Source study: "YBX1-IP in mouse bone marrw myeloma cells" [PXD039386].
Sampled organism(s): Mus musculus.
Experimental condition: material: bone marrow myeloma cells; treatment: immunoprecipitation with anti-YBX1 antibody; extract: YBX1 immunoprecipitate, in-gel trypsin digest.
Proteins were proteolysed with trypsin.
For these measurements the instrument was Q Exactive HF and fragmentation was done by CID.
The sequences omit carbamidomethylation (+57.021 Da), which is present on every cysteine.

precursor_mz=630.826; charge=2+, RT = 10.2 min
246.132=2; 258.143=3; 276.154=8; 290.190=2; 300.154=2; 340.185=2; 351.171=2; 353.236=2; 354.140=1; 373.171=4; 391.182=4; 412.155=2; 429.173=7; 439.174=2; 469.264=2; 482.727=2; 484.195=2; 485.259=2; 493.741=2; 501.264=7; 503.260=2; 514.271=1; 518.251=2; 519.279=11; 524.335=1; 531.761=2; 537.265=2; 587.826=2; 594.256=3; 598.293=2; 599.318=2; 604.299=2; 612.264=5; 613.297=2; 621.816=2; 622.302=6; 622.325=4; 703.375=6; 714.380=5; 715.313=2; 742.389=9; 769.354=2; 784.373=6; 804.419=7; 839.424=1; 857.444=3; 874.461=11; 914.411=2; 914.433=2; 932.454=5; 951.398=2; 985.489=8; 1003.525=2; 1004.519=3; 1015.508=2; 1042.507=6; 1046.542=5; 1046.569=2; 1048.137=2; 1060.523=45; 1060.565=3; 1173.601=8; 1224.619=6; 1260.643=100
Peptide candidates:
  SLGENQIKDEK (confidence 99%)
Modifications: none | Molecular formula: C52H89N15O21 | Intensity explained: 67% | Cleavages seen: 7 of 10 | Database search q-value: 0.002 | Measured neutral mass: 1259.637 Da | Stretches of unproven order: N5-I7, E10-K11
Marked peaks:
m/z 258.143: b3
m/z 276.154: y2
m/z 300.154: int. LGE
m/z 373.171: y3-H2O
m/z 391.182: y3
m/z 429.173: int. GENQ
m/z 484.195: b5-NH3
m/z 493.741: y8-NH3++
m/z 501.264: y4-H2O
m/z 519.279: y4
m/z 612.264: b6-NH3
m/z 621.816: precursor-H2O++
m/z 622.302: precursor-NH3++
m/z 857.444: y7-NH3
m/z 874.461: y7
m/z 985.489: b9
m/z 1042.507: y9-H2O
m/z 1060.523: y9
m/z 1173.601: y10
m/z 1260.643: precursor